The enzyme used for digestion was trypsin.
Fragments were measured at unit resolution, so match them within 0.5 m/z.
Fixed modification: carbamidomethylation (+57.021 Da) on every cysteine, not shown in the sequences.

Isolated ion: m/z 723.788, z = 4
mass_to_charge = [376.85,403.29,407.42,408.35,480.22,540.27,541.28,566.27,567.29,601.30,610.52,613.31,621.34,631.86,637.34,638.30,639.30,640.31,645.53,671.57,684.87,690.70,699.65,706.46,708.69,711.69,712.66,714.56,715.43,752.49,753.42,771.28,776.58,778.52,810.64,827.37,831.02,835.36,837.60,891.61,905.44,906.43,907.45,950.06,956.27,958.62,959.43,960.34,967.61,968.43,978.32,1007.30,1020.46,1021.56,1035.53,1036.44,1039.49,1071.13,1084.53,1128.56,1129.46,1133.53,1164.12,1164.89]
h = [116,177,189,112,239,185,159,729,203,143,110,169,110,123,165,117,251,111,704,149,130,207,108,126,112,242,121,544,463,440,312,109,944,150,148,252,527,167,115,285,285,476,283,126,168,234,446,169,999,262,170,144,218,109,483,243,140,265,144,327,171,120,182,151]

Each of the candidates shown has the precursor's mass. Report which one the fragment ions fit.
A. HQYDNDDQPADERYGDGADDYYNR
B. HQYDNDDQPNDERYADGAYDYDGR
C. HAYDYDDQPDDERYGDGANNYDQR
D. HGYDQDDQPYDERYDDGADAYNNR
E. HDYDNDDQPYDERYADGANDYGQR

(D)
Per candidate, the matched b and y ions number 4 for A, 4 for B, 9 for C, 28 for D and 13 for E.

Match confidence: 99%
Ion assignments: y6^2 376.85 | y3 403.29 | b8^2 480.22 | y4 566.27 | y4+i 567.29 | b5 601.30 | b10^2 610.52 | y5 637.34 | y16^3 645.53 | b18^3 714.56 | y6 752.49 | b20^3 776.58 | b13^2 810.64 | b21^3 831.02 | y14^2 837.60 | b8 959.43 | b8+i 960.34 | y16^2 967.61 | b16^2 1007.30 | b17^2 1035.53 | b9-NH3 1039.49 | b18^2 1071.13 | b19^2 1128.56 | b20^2 1164.12